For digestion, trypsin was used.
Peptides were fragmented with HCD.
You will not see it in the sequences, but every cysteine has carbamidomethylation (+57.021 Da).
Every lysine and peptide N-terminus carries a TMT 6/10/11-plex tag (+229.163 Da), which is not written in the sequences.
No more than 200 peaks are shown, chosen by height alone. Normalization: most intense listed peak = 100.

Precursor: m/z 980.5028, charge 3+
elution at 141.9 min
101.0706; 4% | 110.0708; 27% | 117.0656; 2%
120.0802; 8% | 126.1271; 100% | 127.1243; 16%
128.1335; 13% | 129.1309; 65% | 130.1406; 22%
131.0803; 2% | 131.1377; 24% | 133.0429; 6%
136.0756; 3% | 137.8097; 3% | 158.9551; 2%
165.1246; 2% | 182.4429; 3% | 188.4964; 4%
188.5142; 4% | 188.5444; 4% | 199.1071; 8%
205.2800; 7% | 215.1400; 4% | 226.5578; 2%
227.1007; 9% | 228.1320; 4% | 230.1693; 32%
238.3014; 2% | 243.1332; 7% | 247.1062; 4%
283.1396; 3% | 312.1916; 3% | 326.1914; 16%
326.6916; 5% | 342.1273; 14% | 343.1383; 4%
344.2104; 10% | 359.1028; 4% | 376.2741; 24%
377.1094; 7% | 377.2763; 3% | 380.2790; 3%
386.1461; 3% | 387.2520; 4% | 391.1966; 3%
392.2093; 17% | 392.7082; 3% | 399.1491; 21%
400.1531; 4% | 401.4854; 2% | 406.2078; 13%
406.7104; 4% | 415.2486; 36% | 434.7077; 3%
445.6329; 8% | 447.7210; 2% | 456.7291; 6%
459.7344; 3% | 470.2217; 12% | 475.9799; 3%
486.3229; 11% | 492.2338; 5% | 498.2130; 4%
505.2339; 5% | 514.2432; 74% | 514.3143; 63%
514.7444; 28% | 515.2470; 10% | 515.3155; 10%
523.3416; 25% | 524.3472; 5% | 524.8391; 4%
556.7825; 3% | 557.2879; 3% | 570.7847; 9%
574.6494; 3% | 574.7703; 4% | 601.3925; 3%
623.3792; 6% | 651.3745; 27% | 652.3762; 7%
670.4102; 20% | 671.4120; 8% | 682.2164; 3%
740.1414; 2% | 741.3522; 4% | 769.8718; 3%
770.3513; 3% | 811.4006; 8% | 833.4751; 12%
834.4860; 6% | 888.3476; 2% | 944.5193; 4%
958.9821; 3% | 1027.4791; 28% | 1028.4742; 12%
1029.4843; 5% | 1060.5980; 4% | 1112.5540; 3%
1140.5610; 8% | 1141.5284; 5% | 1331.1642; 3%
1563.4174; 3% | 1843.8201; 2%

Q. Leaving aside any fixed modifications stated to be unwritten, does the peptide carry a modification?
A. No, there is none to report.

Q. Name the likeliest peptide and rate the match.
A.
1. NAVHCTDLPEDGVLEVQYFFK: very high, 99%

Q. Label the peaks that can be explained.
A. 101.0706 immonium Q, 110.0708 immonium H, 120.0802 immonium F, 126.1271 tag reporter, 127.1243 tag reporter, 128.1335 tag reporter, 129.1309 tag reporter, 130.1406 tag reporter, 131.1377 tag reporter, 133.0429 immonium C(cam), 136.0756 immonium Y, 199.1071 internal PE-CO, 215.1400 internal LE-CO, 227.1007 internal PE, 228.1320 internal VQ, 230.1693 cleaved tag, 243.1332 internal LE, 326.1914 b4^2+, 326.6916 b4^2+ 13C, 342.1273 internal PED, 344.2104 b1, 359.1028 internal CTD-H2O, 376.2741 y1, 377.1094 internal CTD, 377.2763 y1 13C, 387.2520 a2, 391.1966 internal VQY, 399.1491 internal HCT, 400.1531 internal HCT 13C, 406.2078 b5^2+, 406.7104 b5^2+ 13C, 415.2486 b2, 447.7210 b6-H2O^2+, 456.7291 b6^2+, 486.3229 a3, 498.2130 internal VHCT, 505.2339 b7-H2O^2+, 514.2432 b7^2+, 514.3143 b3, 514.7444 b7^2+ 13C, 515.2470 b7^2+ 13C2, 515.3155 b3 13C, 523.3416 y2, 524.3472 y2 13C, 570.7847 b8^2+, 623.3792 a4, 651.3745 b4, 652.3762 b4 13C, 670.4102 y3, 671.4120 y3 13C, 741.3522 b11^2+, 811.4006 b5, 833.4751 y4, 834.4860 y4 13C, 1027.4791 b7, 1028.4742 b7 13C, 1029.4843 b7 13C2, 1060.5980 y6, 1112.5540 a8, 1140.5610 b8

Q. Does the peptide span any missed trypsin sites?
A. Count: 0.